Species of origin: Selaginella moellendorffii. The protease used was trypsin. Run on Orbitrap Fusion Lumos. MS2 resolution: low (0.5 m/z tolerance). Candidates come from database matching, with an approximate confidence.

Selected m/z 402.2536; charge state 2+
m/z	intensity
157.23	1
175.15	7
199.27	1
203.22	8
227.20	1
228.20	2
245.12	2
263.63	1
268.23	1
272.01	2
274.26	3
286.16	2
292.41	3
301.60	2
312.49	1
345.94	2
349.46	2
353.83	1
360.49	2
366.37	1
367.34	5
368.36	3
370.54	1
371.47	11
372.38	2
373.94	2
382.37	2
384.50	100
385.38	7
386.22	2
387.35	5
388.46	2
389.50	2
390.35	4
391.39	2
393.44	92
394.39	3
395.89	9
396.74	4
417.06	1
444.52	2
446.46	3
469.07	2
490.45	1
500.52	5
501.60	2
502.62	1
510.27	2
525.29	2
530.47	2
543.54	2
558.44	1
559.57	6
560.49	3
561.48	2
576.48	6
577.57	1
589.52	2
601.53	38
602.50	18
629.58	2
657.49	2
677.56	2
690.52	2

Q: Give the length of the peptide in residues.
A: The peptide has 7 residues.

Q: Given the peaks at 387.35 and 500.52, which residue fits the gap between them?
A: Between the peaks lies a gap of 113.17, matching leucine or isoleucine (L/I), for which the residue mass is 113.08.

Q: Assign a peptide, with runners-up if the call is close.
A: TTTILVR
Est. probability: 0.95
Other contenders: none

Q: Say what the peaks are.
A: 203.22 -> b2, 274.26 -> y2, 286.16 -> b3-18, 387.35 -> y3, 393.44 -> parent-18^2+, 500.52 -> y4, 601.53 -> y5, 602.50 -> y5 M+1

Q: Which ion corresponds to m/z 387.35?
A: m/z: 387.35 | Ion: y3 | Description: the last 3 residues (LVR), charge 1+

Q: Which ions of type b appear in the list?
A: b2.

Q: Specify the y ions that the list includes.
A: y2, y3, y4 and y5.